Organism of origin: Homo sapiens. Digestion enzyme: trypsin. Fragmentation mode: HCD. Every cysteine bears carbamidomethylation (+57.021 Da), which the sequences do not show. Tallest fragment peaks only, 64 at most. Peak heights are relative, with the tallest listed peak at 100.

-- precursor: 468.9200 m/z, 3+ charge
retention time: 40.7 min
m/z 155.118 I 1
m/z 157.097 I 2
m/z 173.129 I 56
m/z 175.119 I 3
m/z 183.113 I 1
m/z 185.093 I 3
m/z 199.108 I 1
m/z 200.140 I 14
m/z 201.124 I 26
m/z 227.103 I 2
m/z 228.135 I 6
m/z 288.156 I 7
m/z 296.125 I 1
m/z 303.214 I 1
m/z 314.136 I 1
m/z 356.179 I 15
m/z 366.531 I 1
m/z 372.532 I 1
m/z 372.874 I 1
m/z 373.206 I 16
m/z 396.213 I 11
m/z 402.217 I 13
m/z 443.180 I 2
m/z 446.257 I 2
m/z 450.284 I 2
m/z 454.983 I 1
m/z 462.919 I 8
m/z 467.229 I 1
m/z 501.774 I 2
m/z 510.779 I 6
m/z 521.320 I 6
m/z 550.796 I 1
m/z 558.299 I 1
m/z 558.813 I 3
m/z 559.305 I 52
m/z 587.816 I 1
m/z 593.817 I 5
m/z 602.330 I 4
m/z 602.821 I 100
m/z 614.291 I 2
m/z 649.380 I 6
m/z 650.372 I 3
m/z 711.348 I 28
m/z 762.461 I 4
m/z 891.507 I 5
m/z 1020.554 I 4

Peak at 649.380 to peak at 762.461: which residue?
Subtraction gives 113.081, which matches the residue mass of leucine or isoleucine (L/I) (113.084).

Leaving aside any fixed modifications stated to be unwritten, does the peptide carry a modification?
Yes, modified as follows: deamidation on Q5.

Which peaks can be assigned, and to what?
ion	m/z
y1+	175.119
y2+	303.214
y3+	450.284
y4+	521.320
y5+	649.380
y6+	762.461
y7+	891.507
y7++	446.257
y8+	1020.554
y8++	510.779
y9++	559.305
y9+++	373.206
y10++	602.821
y10+++	402.217
b2+	201.124
b3+	288.156
y8-H2O++	501.774
y9-NH3++	550.796
y10-H2O++	593.817
b2-H2O+	183.113
a2+	173.129
parent-H2O+++	462.919
internal-SP-CO	157.097
internal-SP	185.093
internal-PQ(deam)-CO	199.108
internal-PQ(deam)	227.103
internal-SPQ(deam)-H2O	296.125
internal-SPQ(deam)	314.136
internal-SPQ(deam)E	443.180

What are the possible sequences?
SLSPQ(deam)ELQAFKR, firm